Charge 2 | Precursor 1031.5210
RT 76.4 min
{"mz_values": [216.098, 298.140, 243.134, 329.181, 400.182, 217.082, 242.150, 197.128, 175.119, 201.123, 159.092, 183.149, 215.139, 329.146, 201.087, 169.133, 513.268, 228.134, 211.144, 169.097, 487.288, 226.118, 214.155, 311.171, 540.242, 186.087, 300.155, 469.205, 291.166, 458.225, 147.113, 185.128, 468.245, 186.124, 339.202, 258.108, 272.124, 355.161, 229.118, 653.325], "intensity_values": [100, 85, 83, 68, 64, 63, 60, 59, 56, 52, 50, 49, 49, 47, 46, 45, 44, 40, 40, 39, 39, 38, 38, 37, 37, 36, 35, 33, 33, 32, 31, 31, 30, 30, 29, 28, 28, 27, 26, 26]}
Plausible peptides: {"GAEAALSALEM[Oxidation]INVLSQIES": 0.60, "something else": 0.40}
Observed mass: 2061.027 Da
Fragment annotation: 217.082 is y2-H2O | 258.108 is b3 | 329.146 is b4 | 400.182 is b5 | 458.225 is y4-H2O | 513.268 is b6 | 653.325 is b8-H2O

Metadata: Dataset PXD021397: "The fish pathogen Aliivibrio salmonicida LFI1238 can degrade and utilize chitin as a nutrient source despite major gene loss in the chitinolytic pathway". Organism: Aliivibrio salmonicida LFI1238. Proteins were cut into peptides with trypsin. Spectra from Q Exactive, fragmentation method HCD.